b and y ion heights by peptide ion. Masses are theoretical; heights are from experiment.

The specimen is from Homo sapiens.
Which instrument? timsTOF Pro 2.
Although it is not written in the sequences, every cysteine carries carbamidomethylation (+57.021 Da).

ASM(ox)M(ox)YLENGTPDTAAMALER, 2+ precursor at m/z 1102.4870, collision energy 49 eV
417.246: 70 <y3>
616.211: 92 <b5>
690.360: 72 <y6>
729.295: 45 <b6>
858.337: 100 <b7>
1074.525: 99 <y10>
1130.449: 69 <b10>
1232.594: 59 <y12>
1346.637: 89 <y13>

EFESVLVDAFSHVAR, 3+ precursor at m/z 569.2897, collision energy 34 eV
345.224: 29 <y3>
394.214: 100 <y7²⁺>
451.728: 73 <y8²⁺>
482.283: 66 <y4>
501.262: 80 <y9²⁺>
557.804: 70 <y10²⁺>
569.315: 79 <y5>
716.384: 52 <y6>
787.421: 48 <y7>
902.448: 67 <y8>
1001.516: 60 <y9>
1114.600: 45 <y10>

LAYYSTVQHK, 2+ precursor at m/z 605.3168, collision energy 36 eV
284.172: 40 <y2>
348.192: 28 <b3>
412.230: 38 <y3>
511.299: 26 <y4>
612.346: 49 <y5>
699.335: 10 <b6>
699.378: 100 <y6>
862.442: 21 <y7>
1025.505: 5 <y8>
1063.521: 14 <b9>
1096.542: 43 <y9>

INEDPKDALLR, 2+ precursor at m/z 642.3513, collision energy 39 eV
288.203: 44 <y2>
357.177: 26 <b3>
401.287: 54 <y3>
472.204: 39 <b4>
472.324: 40 <y4>
587.351: 32 <y5>
715.446: 50 <y6>
812.378: 40 <b7>
812.499: 100 <y7>
883.416: 39 <b8>
927.526: 12 <y8>
1056.568: 35 <y9>
1109.584: 30 <b10>
1170.611: 20 <y10>

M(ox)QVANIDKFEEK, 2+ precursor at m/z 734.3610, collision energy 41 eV
276.101: 69 <b2>
375.170: 54 <b3>
552.266: 62 <y4>
673.334: 100 <b6>
680.361: 67 <y5>
788.361: 55 <b7>
795.388: 35 <y6>
908.472: 21 <y7>
916.456: 66 <b8>
1022.515: 14 <y8>
1093.552: 39 <y9>
1192.621: 68 <y10>
1321.609: 18 <b11>

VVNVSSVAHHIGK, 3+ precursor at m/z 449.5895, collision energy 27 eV
313.187: 100 <b3>
447.246: 36 <b9²⁺>
468.257: 81 <y9²⁺>
499.287: 62 <b5>
574.812: 95 <y11²⁺>
591.336: 35 <y5>
624.346: 88 <y12²⁺>
662.373: 8 <y6>
848.474: 39 <y8>
935.506: 25 <y9>
1148.617: 48 <y11>

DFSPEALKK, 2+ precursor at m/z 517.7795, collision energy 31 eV
263.103: 28 <b2>
275.208: 25 <y2>
350.135: 26 <b3>
388.292: 21 <y3>
459.329: 35 <y4>
588.372: 28 <y5>
685.424: 100 <y6>
772.456: 54 <y7>
888.446: 17 <b8>

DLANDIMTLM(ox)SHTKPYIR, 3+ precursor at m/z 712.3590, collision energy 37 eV
229.118: 55 <b2>
300.155: 49 <b3>
529.225: 76 <b5>
548.319: 58 <y4>
574.798: 49 <y9²⁺>
631.340: 77 <y10²⁺>
642.309: 33 <b6>
676.414: 39 <y5>
681.864: 61 <y11²⁺>
747.384: 100 <y12²⁺>
777.462: 28 <y6>
803.926: 52 <y13²⁺>
861.439: 72 <y14²⁺>
914.521: 34 <y7>
918.461: 39 <y15²⁺>
953.979: 58 <y16²⁺>
1001.553: 43 <y8>
1010.521: 48 <y17²⁺>
1148.588: 19 <y9>
1261.672: 7 <y10>
1362.720: 21 <y11>

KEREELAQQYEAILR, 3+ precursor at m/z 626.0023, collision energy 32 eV
393.211: 73 <b6²⁺>
428.730: 71 <b7²⁺>
472.324: 56 <y4>
492.759: 85 <b8²⁺>
601.367: 52 <y5>
672.331: 67 <b5>
764.430: 48 <y6>
785.415: 100 <b6>
856.452: 71 <b7>
892.489: 87 <y7>
984.511: 99 <b8>
1020.547: 27 <y8>
1091.584: 40 <y9>

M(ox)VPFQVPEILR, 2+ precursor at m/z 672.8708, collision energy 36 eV
627.382: 97 <y5>
718.359: 81 <b6>
726.451: 49 <y6>
854.509: 100 <y7>
1001.578: 26 <y8>
1098.631: 71 <y9>
1197.699: 49 <y10>

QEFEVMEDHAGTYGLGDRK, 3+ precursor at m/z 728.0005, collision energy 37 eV
405.177: 41 <b3>
475.262: 46 <y4>
534.219: 35 <b4>
587.802: 62 <y11²⁺>
588.346: 8 <y5>
608.751: 56 <b10²⁺>
633.288: 9 <b5>
637.261: 42 <b11²⁺>
645.315: 65 <y12²⁺>
645.368: 38 <y6>
709.837: 79 <y13²⁺>
775.357: 100 <y14²⁺>
808.431: 23 <y7>
824.891: 55 <y15²⁺>
889.412: 59 <y16²⁺>
893.371: 32 <b7>
909.479: 39 <y8>
962.947: 75 <y17²⁺>
966.500: 49 <y9>
1008.398: 39 <b8>
1027.468: 64 <y18²⁺>
1037.537: 33 <y10>
1174.596: 39 <y11>

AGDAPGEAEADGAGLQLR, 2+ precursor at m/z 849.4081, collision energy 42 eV
244.093: 100 <b3>
315.130: 94 <b4>
416.262: 84 <y3>
586.367: 64 <y5>
598.247: 30 <b7>
657.404: 73 <y6>
669.284: 86 <b8>
714.426: 39 <y7>
798.326: 68 <b9>
829.453: 75 <y8>
869.364: 38 <b10>
900.490: 87 <y9>
1029.532: 14 <y10>
1100.569: 86 <y11>
1112.449: 55 <b13>
1282.555: 62 <b15>
1286.634: 58 <y13>
1383.686: 81 <y14>
1523.697: 47 <b17>